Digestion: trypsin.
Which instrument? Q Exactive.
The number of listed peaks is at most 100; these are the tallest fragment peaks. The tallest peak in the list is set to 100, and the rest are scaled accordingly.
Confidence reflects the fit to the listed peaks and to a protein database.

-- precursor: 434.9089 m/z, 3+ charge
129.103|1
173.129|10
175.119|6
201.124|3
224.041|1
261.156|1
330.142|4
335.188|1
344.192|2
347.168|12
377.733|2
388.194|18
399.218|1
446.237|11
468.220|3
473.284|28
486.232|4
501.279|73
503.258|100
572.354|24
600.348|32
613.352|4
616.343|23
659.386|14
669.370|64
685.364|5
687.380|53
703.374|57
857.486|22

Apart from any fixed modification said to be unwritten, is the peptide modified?
Negative.

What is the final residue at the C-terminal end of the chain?
That is arginine (R).

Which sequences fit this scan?
RSSGIVSLGVGDR (confidence 0.99)

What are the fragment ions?
- y1, 175.119
- y3, 347.168
- y4, 446.237
- y5, 503.258
- y6, 616.343
- y7, 703.374
- b4, 388.194
- b5, 501.279
- b6, 600.348
- b7, 687.380
- b7²⁺, 344.192
- b9, 857.486
- y3-NH3, 330.142
- y5-NH3, 486.232
- y7-H2O, 685.364
- b7-H2O, 669.370
- b7-H2O²⁺, 335.188
- a5, 473.284
- a6, 572.354
- a7, 659.386
- internal-SL-CO, 173.129
- internal-SL, 201.124

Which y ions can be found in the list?
y1, y3, y4, y5, y6 and y7.